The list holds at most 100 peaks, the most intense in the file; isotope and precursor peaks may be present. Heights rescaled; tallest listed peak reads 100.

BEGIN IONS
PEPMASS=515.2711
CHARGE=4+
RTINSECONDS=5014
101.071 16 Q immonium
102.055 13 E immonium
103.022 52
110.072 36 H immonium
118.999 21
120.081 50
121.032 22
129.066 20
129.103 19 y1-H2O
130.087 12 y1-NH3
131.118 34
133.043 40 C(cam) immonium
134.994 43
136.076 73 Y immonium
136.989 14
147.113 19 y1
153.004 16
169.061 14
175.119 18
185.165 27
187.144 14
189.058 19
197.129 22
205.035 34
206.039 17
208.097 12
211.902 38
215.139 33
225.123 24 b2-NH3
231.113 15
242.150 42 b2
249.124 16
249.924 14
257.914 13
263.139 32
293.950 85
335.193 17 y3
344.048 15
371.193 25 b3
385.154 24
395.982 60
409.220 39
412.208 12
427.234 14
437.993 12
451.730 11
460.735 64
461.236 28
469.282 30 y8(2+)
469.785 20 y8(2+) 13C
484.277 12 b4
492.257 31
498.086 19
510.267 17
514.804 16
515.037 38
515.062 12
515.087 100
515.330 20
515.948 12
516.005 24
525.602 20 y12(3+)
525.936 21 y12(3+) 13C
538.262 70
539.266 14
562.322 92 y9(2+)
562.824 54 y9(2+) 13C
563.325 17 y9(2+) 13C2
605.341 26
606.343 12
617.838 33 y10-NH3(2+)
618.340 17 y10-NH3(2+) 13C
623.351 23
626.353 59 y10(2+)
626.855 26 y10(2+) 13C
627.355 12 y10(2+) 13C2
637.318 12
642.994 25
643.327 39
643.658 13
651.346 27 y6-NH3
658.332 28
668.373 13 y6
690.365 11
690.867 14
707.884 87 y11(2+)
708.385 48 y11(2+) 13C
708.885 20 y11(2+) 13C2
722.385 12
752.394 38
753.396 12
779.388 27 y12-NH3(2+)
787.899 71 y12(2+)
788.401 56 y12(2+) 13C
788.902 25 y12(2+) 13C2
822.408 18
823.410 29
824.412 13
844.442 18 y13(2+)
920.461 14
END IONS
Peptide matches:
1) LQELC[Carbamidomethyl]YQWLRPHVSTK (99%)
Modified residues: carbamidomethylation on C5
Precursor error: +1.8 ppm
Cleavages seen: 10 of 15
Protein match: Zinc finger and SCAN domain-containing protein 9 (ZSCAN9, O15535)
Residues: 73-88
Species: Homo sapiens
Neutral mass: 2057.055 Da
Order not shown by the fragments: L1-Q2, L9-R10, P11-V13, S14-T15

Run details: The origin of the sample is Homo sapiens. Sample details: strain: U2OS; material: cells; method: Q Exactive HF. Proteolytic enzyme: trypsin. Fragmentation: HCD.